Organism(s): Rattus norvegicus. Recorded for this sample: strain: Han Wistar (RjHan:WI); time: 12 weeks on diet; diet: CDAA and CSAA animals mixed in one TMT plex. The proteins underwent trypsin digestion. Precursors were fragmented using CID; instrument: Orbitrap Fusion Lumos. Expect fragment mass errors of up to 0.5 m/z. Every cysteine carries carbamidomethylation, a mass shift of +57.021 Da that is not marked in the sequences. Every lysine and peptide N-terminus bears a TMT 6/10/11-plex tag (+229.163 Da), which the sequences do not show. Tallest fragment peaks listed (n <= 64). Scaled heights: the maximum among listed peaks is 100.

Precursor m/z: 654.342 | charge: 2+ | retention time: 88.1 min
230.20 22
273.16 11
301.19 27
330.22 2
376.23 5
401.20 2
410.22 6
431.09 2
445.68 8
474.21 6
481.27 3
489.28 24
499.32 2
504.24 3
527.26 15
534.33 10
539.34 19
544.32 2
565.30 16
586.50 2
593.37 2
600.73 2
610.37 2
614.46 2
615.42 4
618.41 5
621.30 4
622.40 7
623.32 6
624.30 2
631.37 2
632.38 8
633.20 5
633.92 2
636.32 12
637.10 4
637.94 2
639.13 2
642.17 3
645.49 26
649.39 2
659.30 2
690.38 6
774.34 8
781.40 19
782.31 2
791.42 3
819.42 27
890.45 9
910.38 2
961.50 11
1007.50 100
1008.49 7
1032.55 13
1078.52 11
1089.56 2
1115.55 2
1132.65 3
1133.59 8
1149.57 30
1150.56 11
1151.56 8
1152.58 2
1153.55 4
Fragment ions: [(489.28, "y5"), (618.41, "y6"), (781.40, "y7"), (910.38, "y8"), (1007.50, "y9"), (504.24, "y9++"), (301.19, "b1"), (527.26, "b3"), (690.38, "b4"), (819.42, "b5"), (890.45, "b6"), (961.50, "b7"), (1032.55, "b8"), (1133.59, "b9"), (330.22, "y3-NH3"), (1115.55, "b9-H2O"), (273.16, "a1"), (499.32, "a3"), (791.42, "a5"), (645.49, "parent-H2O++"), (782.31, "y7 isotope"), (1008.49, "y9 isotope")]
Top hit: APEYEAAATR, very high
Mods: only the fixed ones | Calculated mass: 1306.6720 Da | Intensity explained: 56% | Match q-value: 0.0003 | Protein: Protein disulfide-isomerase A3 (Pdia3, P11598) | Location: 64-73 | Protein's organism: Rattus norvegicus | Observed mass: 1306.669 Da | Cleavage: one end was not made by the enzyme